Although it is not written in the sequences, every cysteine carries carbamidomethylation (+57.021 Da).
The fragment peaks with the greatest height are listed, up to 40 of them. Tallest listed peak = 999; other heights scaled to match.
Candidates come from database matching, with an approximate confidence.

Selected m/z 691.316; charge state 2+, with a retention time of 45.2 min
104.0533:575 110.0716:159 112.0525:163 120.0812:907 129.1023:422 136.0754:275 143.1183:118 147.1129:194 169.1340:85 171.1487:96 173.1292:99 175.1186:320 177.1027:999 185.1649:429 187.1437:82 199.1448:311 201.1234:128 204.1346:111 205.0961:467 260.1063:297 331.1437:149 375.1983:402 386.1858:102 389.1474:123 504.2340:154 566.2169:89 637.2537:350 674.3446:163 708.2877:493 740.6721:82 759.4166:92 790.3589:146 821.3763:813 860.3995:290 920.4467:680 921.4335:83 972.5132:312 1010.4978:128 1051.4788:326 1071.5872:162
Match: AGMAMVLAACCAR
Match probability: 0.99
PTMs: only the fixed ones | Formula: C54H96N18O16S4 | Calculated monoisotopic mass: 1380.6135 Da | Share of listed intensity explained: 36% | Bonds covered: 8 of 12 | Stretches of unproven order: A1-M3, C10-A12
Ions assigned: 821.3763: y7+, 920.4467: y8+, 104.0533: M immonium, 708.2877: y6+, 637.2537: y5+, 1051.4788: y9+, 175.1186: y1+, 260.1063: b3+, 331.1437: b4+, 566.2169: y4+

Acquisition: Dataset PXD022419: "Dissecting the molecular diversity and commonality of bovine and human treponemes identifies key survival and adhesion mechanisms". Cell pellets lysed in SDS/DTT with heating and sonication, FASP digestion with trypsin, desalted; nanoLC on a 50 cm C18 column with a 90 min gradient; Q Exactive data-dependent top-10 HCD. Sample conditions: organism: Treponema pedis; material: cell pellet. Proteolysis: trypsin. Instrument | Q Exactive.